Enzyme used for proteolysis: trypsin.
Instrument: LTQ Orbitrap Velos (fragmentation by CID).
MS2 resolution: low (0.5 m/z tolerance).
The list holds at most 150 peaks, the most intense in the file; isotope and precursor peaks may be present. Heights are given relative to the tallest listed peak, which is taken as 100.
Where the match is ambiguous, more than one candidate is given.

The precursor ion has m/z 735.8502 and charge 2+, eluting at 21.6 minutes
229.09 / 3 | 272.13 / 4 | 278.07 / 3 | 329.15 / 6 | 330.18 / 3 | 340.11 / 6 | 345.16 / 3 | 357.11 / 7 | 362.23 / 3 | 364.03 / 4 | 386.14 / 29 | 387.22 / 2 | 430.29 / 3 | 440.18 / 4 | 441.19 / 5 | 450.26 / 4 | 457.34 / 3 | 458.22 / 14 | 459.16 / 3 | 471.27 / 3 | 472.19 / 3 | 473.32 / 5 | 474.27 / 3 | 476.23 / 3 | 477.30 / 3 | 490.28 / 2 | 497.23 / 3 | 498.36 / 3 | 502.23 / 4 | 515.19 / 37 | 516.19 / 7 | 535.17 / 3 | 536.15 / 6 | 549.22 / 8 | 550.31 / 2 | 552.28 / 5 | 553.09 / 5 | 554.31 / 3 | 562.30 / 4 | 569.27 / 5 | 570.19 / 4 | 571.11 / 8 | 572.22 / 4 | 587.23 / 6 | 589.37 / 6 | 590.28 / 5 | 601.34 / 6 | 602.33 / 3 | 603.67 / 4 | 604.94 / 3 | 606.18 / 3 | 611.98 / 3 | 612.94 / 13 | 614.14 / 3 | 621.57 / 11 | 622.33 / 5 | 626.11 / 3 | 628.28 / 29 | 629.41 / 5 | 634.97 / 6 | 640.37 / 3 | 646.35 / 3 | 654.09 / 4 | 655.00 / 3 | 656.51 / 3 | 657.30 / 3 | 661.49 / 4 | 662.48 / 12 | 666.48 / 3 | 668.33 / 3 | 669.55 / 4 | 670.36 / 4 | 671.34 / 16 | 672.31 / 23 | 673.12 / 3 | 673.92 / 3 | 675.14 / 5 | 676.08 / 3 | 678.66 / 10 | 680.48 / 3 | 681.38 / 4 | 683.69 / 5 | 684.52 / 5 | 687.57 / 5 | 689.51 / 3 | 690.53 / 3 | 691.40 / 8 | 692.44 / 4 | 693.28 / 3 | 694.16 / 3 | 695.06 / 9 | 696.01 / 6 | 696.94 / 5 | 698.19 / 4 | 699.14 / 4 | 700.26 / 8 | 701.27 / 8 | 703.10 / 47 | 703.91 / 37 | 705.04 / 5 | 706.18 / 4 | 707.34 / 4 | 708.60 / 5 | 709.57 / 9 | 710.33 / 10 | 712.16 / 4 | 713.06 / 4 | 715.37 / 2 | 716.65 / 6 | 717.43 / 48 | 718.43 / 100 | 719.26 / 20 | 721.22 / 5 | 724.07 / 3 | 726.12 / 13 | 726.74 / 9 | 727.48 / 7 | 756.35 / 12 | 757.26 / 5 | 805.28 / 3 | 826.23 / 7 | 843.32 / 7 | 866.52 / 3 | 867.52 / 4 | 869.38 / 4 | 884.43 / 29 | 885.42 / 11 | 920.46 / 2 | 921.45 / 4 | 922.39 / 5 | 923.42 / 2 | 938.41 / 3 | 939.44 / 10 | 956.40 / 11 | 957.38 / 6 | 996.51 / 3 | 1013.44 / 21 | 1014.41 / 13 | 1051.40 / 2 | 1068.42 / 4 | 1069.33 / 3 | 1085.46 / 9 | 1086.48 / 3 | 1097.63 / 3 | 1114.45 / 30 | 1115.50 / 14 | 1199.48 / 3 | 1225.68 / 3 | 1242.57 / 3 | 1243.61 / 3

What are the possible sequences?
NNQTEQQIEGGPR - 0.99

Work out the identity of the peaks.
515.19 [y5+] | 1114.45 [y10+] | 386.14 [y4+] | 628.28 [y6+] | 884.43 [y8+] | 1013.44 [y9+] | 1115.50 [y10+ iso1] | 458.22 [b4+] | 1014.41 [y9+ iso1] | 612.94 [y11-H2O++] | 756.35 [y7+] | 956.40 [b8+] | 885.42 [y8+ iso1] | 939.44 [b8-NH3+] | 1085.46 [b9+] | 726.74 [precursor-H2O++] | 516.19 [y5+ iso1] | 357.11 [b3+] | 843.32 [b7+] | 340.11 [b3-NH3+] | 957.38 [b8+ iso1] | 587.23 [b5+] | 629.41 [y6+ iso1] | 569.27 [b5-H2O+] | 757.26 [y7+ iso1] | 441.19 [b4-NH3+] | 1068.42 [b9-NH3+] | 272.13 [y2+] | 440.18 [b4-H2O+] | 497.23 [y5-H2O+] | 1199.48 [b11+] | 1086.48 [b9+ iso1] | 1242.57 [y11+] | 1243.61 [y11+ iso1] | 229.09 [b2+] | 459.16 [b4+ iso1] | 1069.33 [b9-NH3+ iso1] | 938.41 [b8-H2O+] | 387.22 [y4+ iso1]